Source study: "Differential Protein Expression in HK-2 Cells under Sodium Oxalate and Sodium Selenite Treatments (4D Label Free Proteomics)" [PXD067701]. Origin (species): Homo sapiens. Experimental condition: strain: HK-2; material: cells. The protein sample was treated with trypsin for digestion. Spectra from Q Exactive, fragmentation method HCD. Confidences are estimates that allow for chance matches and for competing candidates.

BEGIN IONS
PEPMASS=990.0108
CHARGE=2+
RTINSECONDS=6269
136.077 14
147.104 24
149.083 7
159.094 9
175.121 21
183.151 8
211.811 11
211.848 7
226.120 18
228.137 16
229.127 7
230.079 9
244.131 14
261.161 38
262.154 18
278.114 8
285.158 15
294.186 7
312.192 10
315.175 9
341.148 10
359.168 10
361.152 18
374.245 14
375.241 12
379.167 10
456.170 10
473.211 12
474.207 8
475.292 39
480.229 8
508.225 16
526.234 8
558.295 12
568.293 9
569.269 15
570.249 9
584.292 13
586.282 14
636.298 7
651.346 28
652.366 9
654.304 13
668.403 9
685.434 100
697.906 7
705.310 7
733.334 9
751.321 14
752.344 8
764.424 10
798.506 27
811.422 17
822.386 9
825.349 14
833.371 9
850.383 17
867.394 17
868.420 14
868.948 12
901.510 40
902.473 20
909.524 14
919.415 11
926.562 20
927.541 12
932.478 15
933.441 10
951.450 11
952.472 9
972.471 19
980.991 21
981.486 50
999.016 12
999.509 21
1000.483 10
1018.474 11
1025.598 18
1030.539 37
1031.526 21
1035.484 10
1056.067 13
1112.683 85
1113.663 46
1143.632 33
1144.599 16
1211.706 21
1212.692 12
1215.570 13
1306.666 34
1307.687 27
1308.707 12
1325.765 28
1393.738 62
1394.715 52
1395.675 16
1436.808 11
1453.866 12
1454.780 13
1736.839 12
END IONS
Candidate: DKDNLSYIEHIFEISR
Probability correct: 99%
Modified residues: none | Molecular formula: C88H135N23O29 | Calculated mass: 1977.9796 Da | Intensity explained: 26% | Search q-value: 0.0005 | Protein match: Astrocytic phosphoprotein PEA-15 (PEA15, Q15121) | Location: 56-71 | Precursor neutral mass: 1978.007 Da | Order not fixed by the main ion series: D3-L5, E9-H10, F12-E13
Ions assigned: y11 (1393.74); parent-17^2 (981.49); y8 (1030.54); y10 (1306.67); y9 (1143.63); y5 (651.35); y1 (175.12); parent-18^2 (980.99); b2-18 (226.12); y2 (262.15); y15^2 (932.48); y14^2 (868.42); b5 (586.28); b2 (244.13); imm Y (136.08); b10 (1215.57); a5 (558.30); y3 (375.24); b4-17 (456.17); b3-18 (341.15); y6 (764.42)